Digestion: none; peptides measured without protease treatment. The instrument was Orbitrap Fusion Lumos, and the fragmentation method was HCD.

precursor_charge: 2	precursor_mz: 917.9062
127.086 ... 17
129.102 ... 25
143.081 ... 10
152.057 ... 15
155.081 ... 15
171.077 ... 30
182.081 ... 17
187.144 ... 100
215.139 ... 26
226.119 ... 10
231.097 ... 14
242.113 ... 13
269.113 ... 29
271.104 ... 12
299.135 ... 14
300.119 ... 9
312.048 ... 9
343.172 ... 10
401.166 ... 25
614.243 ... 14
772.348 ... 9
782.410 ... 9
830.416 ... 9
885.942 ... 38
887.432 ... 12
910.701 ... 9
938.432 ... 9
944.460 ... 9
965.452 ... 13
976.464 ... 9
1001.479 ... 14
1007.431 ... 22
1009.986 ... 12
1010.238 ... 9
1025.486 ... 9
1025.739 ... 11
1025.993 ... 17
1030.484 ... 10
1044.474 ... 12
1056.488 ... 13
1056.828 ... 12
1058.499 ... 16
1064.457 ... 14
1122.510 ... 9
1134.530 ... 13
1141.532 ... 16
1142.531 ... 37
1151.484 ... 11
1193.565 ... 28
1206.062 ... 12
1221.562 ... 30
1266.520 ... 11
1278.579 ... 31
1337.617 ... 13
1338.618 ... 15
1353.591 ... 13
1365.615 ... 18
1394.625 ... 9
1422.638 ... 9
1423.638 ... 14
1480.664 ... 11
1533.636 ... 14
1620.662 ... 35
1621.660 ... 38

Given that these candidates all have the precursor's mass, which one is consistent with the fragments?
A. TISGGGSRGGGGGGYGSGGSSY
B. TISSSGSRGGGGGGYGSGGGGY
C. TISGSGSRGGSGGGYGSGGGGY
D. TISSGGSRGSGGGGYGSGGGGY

TISGGGSRGGGGGGYGSGGSSY (A). How many b and y ions does each candidate match? 15 for A, 5 for B, 5 for C and 5 for D.

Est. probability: 0.99
Ions assigned: a2 (187.14) | y20 13C (1621.66) | y20 (1620.66) | b16 (1278.58) | b15 (1221.56) | y2 (269.11) | a15 (1193.57) | b2 (215.14) | b17 (1365.62) | y1 (182.08) | b14 (1058.50) | a17 13C (1338.62) | b18 13C (1423.64) | y19 (1533.64) | y7 (614.24) | b13 (1001.48) | a17 (1337.62) | b11 (887.43) | b10 (830.42) | b12 (944.46) | b18 (1422.64)